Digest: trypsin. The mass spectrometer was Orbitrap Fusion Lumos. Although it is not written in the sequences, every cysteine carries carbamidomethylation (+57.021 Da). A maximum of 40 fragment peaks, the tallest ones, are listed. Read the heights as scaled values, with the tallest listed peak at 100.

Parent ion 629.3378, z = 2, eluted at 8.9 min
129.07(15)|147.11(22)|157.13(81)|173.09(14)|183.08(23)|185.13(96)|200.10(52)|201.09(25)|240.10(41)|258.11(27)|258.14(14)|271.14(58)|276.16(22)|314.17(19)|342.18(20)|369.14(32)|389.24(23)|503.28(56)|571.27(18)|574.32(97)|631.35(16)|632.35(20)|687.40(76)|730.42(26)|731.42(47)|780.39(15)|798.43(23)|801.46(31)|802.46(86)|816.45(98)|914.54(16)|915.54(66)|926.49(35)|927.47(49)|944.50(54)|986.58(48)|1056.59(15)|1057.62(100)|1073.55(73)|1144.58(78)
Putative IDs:
- IAEQELANLEK, 99%
Mods: none
Chemical formula: C54H92N14O20
Monoisotopic mass: 1256.6612 Da
Precursor error: -0.1 ppm
Explained intensity: 60%
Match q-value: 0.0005
Measured neutral mass: 1256.661 Da
Order taken from the database: none
Peak assignments: 147.11 y1, 157.13 a2, 173.09 internal AE-CO, 183.08 internal AE-H2O, 185.13 b2, 201.09 internal AE, 240.10 internal EQ-H2O, 258.11 internal EQ, 258.14 y2-H2O, 276.16 y2, 314.17 b3, 389.24 y3, 503.28 y4, 571.27 b5, 574.32 y5, 687.40 y6, 816.45 y7, 926.49 y8-H2O, 927.47 y8-NH3, 944.50 y8, 1073.55 y9, 1144.58 y10